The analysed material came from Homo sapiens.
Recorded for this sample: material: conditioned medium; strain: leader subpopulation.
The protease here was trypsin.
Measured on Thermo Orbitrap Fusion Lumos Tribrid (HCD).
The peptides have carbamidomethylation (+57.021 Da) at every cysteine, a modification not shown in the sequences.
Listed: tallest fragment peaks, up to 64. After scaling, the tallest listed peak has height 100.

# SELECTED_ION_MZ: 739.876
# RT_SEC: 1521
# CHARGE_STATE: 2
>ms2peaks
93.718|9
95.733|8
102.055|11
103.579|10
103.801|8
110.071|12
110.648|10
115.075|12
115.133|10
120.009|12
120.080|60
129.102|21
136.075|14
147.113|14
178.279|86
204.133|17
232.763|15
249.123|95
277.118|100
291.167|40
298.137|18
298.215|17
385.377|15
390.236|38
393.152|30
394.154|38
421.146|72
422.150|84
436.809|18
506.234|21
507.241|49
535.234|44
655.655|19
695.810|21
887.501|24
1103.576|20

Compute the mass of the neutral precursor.
First m/z − 1.00728, then × 2: 1477.737 Da.

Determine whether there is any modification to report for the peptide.
No.

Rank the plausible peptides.
FEVSENGNLVVSGK, probability 0.99

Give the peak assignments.
277.118 = b2, 249.123 = a2, 120.080 = imm F, 291.167 = y3, 390.236 = y4, 887.501 = y9, 129.102 = y1-H2O, 1103.576 = y11, 204.133 = y2, 147.113 = y1, 102.055 = imm E

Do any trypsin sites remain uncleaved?
It has none.

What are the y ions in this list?
y1, y2, y3, y4, y9 and y11.

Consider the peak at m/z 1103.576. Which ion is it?
m/z: 1103.576 | Ion: y11 | Description: the last 11 residues (SENGNLVVSGK), charge 1+

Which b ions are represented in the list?
b2.